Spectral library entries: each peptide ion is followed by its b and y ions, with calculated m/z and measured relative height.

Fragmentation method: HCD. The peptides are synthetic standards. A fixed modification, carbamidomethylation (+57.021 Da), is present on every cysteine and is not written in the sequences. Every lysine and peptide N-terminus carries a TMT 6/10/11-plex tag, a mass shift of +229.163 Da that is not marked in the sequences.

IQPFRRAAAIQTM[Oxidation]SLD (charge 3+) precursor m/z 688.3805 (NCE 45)
<pre>
134.045 | 216 y1
247.129 | 351 y2
343.254 | 891 b1
471.313 | 999 b2
514.322 | 243 b6(2+)
585.359 | 459 b8(2+)
620.877 | 945 b9(2+)
677.419 | 702 b10(2+)
715.434 | 243 b4
741.449 | 459 b11(2+)
791.973 | 162 b12(2+)
1169.710 | 108 b8
</pre>

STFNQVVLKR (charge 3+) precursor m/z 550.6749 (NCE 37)
<pre>
175.119 | 869 y1
317.202 | 170 b1
323.234 | 50 y3(2+)
372.768 | 110 y4(2+)
418.250 | 500 b2
422.303 | 70 y5(2+)
486.332 | 80 y6(2+)
532.377 | 80 y2
543.353 | 190 y7(2+)
565.318 | 659 b3
616.887 | 210 y8(2+)
645.461 | 190 y3
667.411 | 400 y9(2+)
679.361 | 759 b4
738.453 | 819 b9(2+)
744.529 | 330 y4
807.420 | 999 b5
843.598 | 210 y5
906.488 | 380 b6
971.656 | 80 y6
1005.557 | 230 b7
1085.699 | 130 y7
1118.641 | 100 b8
1232.768 | 40 y8
</pre>

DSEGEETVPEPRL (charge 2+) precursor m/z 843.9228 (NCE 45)
<pre>
288.203 | 30 y2
345.197 | 450 b1
385.256 | 999 y3
432.229 | 170 b2
561.272 | 220 b3
611.351 | 120 y5
618.293 | 180 b4
710.420 | 50 y6
747.336 | 370 b5
811.467 | 60 y7
876.378 | 430 b6
940.510 | 40 y8
977.426 | 280 b7
1076.495 | 70 b8
1126.574 | 60 y10
1255.616 | 20 y11
1342.649 | 80 y12
</pre>

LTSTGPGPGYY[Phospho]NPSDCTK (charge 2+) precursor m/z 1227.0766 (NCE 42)
<pre>
343.254 | 999 b1
376.276 | 639 y1
444.302 | 609 b2
477.323 | 410 y2
531.334 | 569 b3
632.382 | 519 b4
637.354 | 919 y3
689.403 | 639 b5
752.381 | 230 y4
786.456 | 60 b6
839.413 | 110 y5
843.477 | 350 b7
936.466 | 869 y6
997.552 | 100 b9
1050.509 | 170 y7
1160.615 | 70 b10
1293.538 | 90 y8
</pre>

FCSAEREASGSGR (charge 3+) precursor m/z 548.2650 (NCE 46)
<pre>
175.119 | 999 y1
232.140 | 100 y2
319.172 | 60 y3
376.194 | 210 y4
377.239 | 270 b1
410.207 | 140 y8(2+)
463.226 | 360 y5
490.745 | 70 b6(2+)
510.247 | 30 y10(2+)
534.263 | 480 y6
537.269 | 340 b2
553.763 | 50 y11(2+)
624.301 | 430 b3
633.778 | 50 y12(2+)
634.301 | 90 b9(2+)
662.811 | 70 b10(2+)
663.306 | 370 y7
695.338 | 310 b4
734.838 | 70 b12(2+)
824.381 | 200 b5
948.449 | 40 y9
</pre>

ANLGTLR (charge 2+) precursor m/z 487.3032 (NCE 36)
<pre>
175.119 | 999 y1
288.203 | 30 y2
301.207 | 200 b1
415.250 | 340 b2
446.272 | 110 y4
528.334 | 170 b3
559.356 | 90 y5
585.356 | 460 b4
673.399 | 170 y6
686.403 | 769 b5
799.488 | 190 b6
</pre>